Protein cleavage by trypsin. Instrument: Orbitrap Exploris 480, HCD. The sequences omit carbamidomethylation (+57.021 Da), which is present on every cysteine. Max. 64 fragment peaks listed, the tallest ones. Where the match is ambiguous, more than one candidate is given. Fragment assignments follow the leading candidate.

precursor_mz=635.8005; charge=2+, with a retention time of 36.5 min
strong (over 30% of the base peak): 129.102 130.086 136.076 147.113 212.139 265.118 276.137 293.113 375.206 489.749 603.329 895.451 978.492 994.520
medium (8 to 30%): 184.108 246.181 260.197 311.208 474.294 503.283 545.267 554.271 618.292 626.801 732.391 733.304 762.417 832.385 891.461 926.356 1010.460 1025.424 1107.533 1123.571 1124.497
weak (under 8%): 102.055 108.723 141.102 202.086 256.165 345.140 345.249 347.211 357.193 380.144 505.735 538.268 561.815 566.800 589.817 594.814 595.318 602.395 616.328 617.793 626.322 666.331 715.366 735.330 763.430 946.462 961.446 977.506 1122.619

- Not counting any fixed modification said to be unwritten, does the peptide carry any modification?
  No, none.

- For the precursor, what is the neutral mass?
  A neutral mass of 1269.586 Da follows from (m/z − 1.00728) × 2.

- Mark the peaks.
  m/z 147.113: y1 +K
m/z 246.181: y2 +V
m/z 345.249: y3 +V
m/z 474.294: y4 +E
m/z 762.417: y6 +CK
m/z 891.461: y7 +E
m/z 978.492: y8 +S
m/z 489.749: y8^2
m/z 1107.533: y9 +E
m/z 554.271: y9^2
m/z 293.113: b2 +YE
m/z 380.144: b3 +S
m/z 926.356: b7
m/z 1025.424: b8 +V
m/z 1124.497: b9 +V
m/z 129.102: y1-H2O
m/z 130.086: y1-NH3
m/z 545.267: y9-H2O^2
m/z 265.118: a2
m/z 626.801: precursor-H2O^2
m/z 102.055: Imm-E
m/z 136.076: Imm-Y

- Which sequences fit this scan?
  {"YESECKEVVK": "99%"}

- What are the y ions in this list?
  y1, y2, y3, y4, y6, y7, y8 and y9.